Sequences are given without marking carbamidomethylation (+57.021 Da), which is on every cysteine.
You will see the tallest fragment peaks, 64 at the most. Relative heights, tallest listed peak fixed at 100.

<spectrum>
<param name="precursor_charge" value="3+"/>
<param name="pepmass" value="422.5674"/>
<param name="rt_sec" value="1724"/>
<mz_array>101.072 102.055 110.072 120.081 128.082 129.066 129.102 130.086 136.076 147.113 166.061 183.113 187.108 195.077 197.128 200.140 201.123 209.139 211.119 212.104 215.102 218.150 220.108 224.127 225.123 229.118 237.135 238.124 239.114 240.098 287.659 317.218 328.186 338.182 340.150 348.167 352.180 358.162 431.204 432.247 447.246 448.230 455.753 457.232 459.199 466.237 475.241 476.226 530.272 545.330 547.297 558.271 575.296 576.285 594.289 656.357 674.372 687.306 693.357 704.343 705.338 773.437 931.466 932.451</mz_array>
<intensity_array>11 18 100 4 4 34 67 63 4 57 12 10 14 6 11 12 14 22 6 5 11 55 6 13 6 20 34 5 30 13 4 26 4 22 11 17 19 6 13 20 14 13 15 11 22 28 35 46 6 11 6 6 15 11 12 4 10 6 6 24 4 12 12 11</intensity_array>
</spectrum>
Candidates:
1. QQVHVELDVAK, 99%
Matched intensity: 78%; Bond coverage: 8 of 10; Source protein: Glial fibrillary acidic protein (GFAP, P14136); Species: Homo sapiens; Neutral mass: 1264.680 Da
Assignments: 147.113 [y1], 218.150 [y2], 317.218 [y3], 432.247 [y4], 545.330 [y5], 674.372 [y6], 773.437 [y7], 455.753 [y8(2+)], 475.241 [b8(2+)], 129.102 [y1-18], 130.086 [y1-17], 200.140 [y2-18], 201.123 [y2-17], 656.357 [y6-18], 239.114 [b2-18], 240.098 [b2-17], 338.182 [b3-18], 476.226 [b4-17], 238.124 [b4-18(2+)], 575.296 [b5-17], 287.659 [b5-18(2+)], 704.343 [b6-17], 352.180 [b6-18(2+)], 931.466 [b8-18], 932.451 [b8-17], 466.237 [b8-18(2+)], 101.072 [a1], 187.108 [int(DV-28)], 209.139 [int(VH-28)], 215.102 [int(DV)], 229.118 [int(VE)], 237.135 [int(VH)], 328.186 [int(LDV)], 340.150 [int(ELD-18)], 358.162 [int(ELD)], 457.232 [int(VELD)], 102.055 [imm E], 110.072 [imm H]

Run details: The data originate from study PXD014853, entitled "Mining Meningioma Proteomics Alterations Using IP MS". The analysed material came from Homo sapiens. Conditions of this sample: material: brain tumor tissue lysate; treatment: immunoprecipitation with anti-ANXA2 antibody; extract: ANXA2 immunoprecipitate, SDS-PAGE separated. Digestion of the proteins employed trypsin. Instrument: Q Exactive; fragmentation: HCD.